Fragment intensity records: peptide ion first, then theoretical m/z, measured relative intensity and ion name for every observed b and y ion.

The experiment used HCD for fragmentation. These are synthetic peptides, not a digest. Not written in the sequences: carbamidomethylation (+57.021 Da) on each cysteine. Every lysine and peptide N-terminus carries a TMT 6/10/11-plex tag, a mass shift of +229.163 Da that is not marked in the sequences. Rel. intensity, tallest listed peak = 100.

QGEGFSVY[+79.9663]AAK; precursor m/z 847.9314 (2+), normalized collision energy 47
> 358.229 (100) = b1
> 376.276 (88) = y1
> 415.250 (48) = b2
> 447.313 (43) = y2
> 518.350 (32) = y3
> 544.293 (63) = b3
> 601.314 (51) = b4
> 748.383 (35) = b5
> 761.380 (11) = y4
> 835.415 (41) = b6
> 860.448 (4) = y5
> 934.483 (13) = b7
> 947.480 (4) = y6
> 1177.513 (3) = b8

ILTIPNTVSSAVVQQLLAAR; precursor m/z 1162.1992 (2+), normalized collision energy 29
> 175.119 (5) = y1
> 246.156 (1) = y2
> 317.193 (2) = y3
> 343.254 (17) = b1
> 430.277 (2) = y4
> 456.338 (17) = b2
> 543.361 (1) = y5
> 557.386 (40) = b3
> 670.470 (76) = b4
> 799.478 (3) = y7
> 827.468 (4) = y16^2
> 881.566 (2) = b6
> 898.547 (3) = y8
> 982.613 (3) = b7
> 997.615 (2) = y9
> 1068.652 (2) = y10
> 1081.682 (4) = b8
> 1155.684 (3) = y11
> 1242.716 (8) = y12
> 1326.783 (1) = b11
> 1341.785 (4) = y13
> 1425.851 (3) = b12
> 1442.833 (3) = y14
> 1524.920 (3) = b13
> 1556.875 (3) = y15
> 1653.928 (100) = y16
> 1767.012 (7) = y17
> 1868.060 (11) = y18
> 1981.144 (8) = y19

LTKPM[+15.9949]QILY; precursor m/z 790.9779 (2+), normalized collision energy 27
> 295.165 (3) = y2
> 343.254 (11) = b1
> 444.302 (4) = b2
> 523.328 (4) = b5^2
> 587.357 (36) = b6^2
> 643.899 (94) = b7^2
> 700.441 (100) = b8^2
> 780.396 (7) = y6
> 801.560 (15) = b3
> 1137.654 (2) = y7
> 1173.707 (1) = b6
> 1238.702 (5) = y8

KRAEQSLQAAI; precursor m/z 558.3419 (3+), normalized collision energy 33
> 132.102 (24) = y1
> 203.139 (20) = y2
> 274.176 (2) = y3
> 472.308 (3) = b4^2
> 515.319 (4) = y5
> 536.337 (1) = b5^2
> 579.853 (11) = b6^2
> 636.395 (39) = b7^2
> 700.425 (100) = b8^2
> 735.943 (84) = b9^2
> 771.462 (40) = b10^2